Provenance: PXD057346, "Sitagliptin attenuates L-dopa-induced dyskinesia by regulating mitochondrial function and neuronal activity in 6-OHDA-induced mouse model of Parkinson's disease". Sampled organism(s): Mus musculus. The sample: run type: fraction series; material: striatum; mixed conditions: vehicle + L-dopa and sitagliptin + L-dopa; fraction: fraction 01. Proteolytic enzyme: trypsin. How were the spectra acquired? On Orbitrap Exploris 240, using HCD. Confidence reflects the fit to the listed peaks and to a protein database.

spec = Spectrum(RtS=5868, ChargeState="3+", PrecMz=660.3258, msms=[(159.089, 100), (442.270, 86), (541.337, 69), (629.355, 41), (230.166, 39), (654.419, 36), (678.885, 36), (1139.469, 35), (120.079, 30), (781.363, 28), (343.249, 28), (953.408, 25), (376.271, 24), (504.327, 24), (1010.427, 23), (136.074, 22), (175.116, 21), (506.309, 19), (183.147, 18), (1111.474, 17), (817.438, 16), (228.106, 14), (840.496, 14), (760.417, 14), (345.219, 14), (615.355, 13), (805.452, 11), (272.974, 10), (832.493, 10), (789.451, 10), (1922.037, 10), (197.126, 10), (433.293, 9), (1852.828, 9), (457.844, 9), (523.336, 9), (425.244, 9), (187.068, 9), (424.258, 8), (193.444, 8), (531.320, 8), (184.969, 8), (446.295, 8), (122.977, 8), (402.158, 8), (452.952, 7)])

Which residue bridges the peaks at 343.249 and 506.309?
The residue mass of tyrosine (Y) is 163.063, which matches the gap of 163.060.

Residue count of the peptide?
It contains 15 residues.

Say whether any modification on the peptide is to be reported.
Yes. The peptide carries the following: a TMT 6/10/11-plex tag on the N-terminus, carbamidomethylation on C3 and deamidation on N4.

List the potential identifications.
[TMT6plex]-LYC[Carbamidomethyl]N[Deamidated]GDGEWLVPIGR (prob. 0.99)

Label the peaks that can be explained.
136.074 [imm(Y)], 159.089 [imm(W)], 175.116 [y(1)], 187.068 [internal GE], 197.126 [internal VP], 230.166 [cleaved tag], 343.249 [b(1)], 345.219 [y(3)], 424.258 [y(4)-18], 425.244 [y(4)-17], 442.270 [y(4)], 506.309 [b(2)], 541.337 [y(5)], 654.419 [y(6)], 781.363 [b(4)], 840.496 [y(7)], 953.408 [b(6)], 1010.427 [b(7)], 1111.474 [a(8)], 1139.469 [b(8)]

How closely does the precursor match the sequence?
Computed m/z 660.3347, giving -13.4 ppm error.